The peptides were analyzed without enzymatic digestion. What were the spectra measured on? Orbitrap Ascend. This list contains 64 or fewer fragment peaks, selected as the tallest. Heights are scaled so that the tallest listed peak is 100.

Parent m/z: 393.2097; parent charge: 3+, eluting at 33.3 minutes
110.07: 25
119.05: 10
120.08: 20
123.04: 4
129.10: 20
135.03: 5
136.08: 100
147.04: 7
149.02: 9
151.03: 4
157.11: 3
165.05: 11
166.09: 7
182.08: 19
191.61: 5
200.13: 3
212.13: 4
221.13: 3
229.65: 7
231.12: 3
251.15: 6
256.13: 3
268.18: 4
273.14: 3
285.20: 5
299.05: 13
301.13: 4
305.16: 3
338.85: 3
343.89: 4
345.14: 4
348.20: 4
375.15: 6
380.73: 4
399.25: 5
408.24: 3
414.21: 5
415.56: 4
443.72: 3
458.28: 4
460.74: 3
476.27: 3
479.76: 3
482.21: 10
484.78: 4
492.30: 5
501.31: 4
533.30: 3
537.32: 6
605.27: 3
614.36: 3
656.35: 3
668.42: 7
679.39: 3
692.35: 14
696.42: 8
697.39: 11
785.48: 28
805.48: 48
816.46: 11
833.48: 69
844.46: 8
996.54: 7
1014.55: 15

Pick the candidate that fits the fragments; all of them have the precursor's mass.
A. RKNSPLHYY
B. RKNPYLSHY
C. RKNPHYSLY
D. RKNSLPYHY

A fits best.

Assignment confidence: very strong, 99%
Fragment assignments: 110.07 is imm H, 136.08 is imm Y, 182.08 is y1, 191.61 is b3-NH3++, 200.13 is b3++, 251.15 is int LH, 268.18 is b2-NH3, 273.14 is int HY-CO, 285.20 is b2, 301.13 is int HY, 345.14 is y2, 348.20 is int PLH, 399.25 is b3, 408.24 is b7-H2O++, 482.21 is y3, 668.42 is a6, 679.39 is b6-NH3, 692.35 is y5, 696.42 is b6, 805.48 is a7, 816.46 is b7-NH3, 833.48 is b7, 996.54 is b8